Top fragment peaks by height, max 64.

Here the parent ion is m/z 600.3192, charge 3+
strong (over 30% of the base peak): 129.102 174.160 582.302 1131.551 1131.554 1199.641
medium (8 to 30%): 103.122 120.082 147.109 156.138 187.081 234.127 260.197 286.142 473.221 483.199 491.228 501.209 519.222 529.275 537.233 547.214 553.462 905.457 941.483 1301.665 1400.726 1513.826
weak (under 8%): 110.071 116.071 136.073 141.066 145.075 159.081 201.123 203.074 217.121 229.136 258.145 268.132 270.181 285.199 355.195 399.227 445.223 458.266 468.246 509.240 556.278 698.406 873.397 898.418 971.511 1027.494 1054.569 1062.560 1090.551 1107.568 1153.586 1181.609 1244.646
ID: ADVIVGLPEGKDEELSK 90%
Modifications: none | Chemical formula: C78H131N19O29 | Precursor error: -0.1 ppm | Cleavages seen: 6 of 16
Matched peaks: 905.457 [y8]; 1131.554 [y10]; 1244.646 [y11]; 1301.665 [y12]; 1400.726 [y13]; 1513.826 [y14]; 286.142 [b3]; 399.227 [b4]; 129.102 [y1-H2O]; 217.121 [y2-NH3]; 458.266 [y4-H2O]; 509.240 [y9-NH3++]; 268.132 [b3-H2O]; 258.145 [a3]

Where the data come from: Proteins were subjected to digestion with trypsin.